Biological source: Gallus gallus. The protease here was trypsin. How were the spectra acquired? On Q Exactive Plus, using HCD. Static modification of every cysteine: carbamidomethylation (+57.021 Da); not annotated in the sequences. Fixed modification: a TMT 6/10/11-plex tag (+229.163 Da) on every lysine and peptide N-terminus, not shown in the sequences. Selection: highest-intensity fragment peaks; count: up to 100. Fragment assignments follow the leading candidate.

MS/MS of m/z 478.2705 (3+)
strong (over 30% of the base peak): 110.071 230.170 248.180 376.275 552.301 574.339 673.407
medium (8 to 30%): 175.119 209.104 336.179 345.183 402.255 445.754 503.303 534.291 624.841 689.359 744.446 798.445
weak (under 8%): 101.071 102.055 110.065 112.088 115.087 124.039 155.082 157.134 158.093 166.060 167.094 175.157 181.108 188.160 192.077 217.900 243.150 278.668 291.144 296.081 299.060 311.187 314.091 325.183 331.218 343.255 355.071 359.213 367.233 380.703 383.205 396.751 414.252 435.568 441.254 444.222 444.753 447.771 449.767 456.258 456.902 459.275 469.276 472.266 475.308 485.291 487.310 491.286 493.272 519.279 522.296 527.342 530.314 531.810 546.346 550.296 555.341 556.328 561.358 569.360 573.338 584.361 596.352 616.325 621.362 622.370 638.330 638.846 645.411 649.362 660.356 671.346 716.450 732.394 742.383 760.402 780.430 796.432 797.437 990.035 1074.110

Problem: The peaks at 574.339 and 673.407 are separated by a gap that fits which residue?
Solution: Gap: 99.068 | Match: valine (V) | Residue mass: 99.068

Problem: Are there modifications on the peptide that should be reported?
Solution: Yes. Modification(s): oxidation on H7.

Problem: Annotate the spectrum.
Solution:
immonium H	110.071
cleaved tag	230.170
int H(+15.99)C	314.091
b1	331.218
y3²⁺	345.183
y1	376.275
y4²⁺	380.703
b2	402.255
precursor-H2O³⁺	472.266
a3	475.308
b3-H2O	485.291
b3	503.303
y2-NH3	519.279
a4	546.346
b4-H2O	556.328
b4	574.339
a5	645.411
y3-H2O	671.346
b5	673.407
y3	689.359
a6	716.450
y4-H2O	742.383
b6	744.446
y4	760.402

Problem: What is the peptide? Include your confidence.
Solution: TATAVAH(+15.99)CK
Probability: 0.90

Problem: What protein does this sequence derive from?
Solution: Small ribosomal subunit protein uS9 (RPS16, R4GGJ0), residues 18 to 26.

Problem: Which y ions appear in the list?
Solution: y1, y3 and y4.

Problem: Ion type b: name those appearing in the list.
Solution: b1, b2, b3, b4, b5 and b6.